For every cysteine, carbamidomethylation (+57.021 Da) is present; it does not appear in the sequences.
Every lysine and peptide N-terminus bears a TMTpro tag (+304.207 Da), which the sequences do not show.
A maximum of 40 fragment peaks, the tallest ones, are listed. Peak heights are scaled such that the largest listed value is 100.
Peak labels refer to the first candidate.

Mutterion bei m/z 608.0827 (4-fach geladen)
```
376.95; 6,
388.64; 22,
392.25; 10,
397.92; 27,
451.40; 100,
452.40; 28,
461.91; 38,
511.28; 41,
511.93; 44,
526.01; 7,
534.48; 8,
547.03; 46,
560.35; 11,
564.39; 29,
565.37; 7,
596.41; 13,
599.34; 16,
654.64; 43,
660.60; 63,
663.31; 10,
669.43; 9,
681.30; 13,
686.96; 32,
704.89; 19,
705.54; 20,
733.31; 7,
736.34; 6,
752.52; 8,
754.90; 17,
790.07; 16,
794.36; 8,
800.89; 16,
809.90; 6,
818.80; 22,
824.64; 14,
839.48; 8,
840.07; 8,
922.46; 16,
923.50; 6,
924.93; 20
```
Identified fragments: 451.40 y1, 511.28 b6^2, 461.91 b5^2, 564.39 y2, 452.40 y1 iso1, 818.80 y12^2, 704.89 y10^2, 754.90 y11^2, 790.07 b11^2, 922.46 b5, 681.30 b3, 663.31 b3-H2O, 839.48 b12^2, 794.36 b4, 752.52 y4, 565.37 y2 iso1, 733.31 b10^2, 923.50 b5 iso1, 376.95 y4^2
Putative peptide: ECSLQVAEDELVSTLK (near certain, 99%)
Formula: C92[13C]14H179N21[15N]4O36S | Calculated monoisotopic mass: 2428.3016 Da | Explained intensity: 47% | Bonds covered: 9 of 15 | Residues the ladder does not order: E1-S3, A7-E10, S13-T14

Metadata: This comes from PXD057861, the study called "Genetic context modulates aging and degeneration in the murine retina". organism=Mus musculus. Sample details: material: retina; mixed conditions: nine mouse strains at 4, 12 and 18 months, both sexes, plus pooled carrier channel. The peptides result from digestion with trypsin. The instrument was Orbitrap Eclipse, and the fragmentation method was CID. Low-resolution MS/MS; allow 0.5 m/z on fragment masses.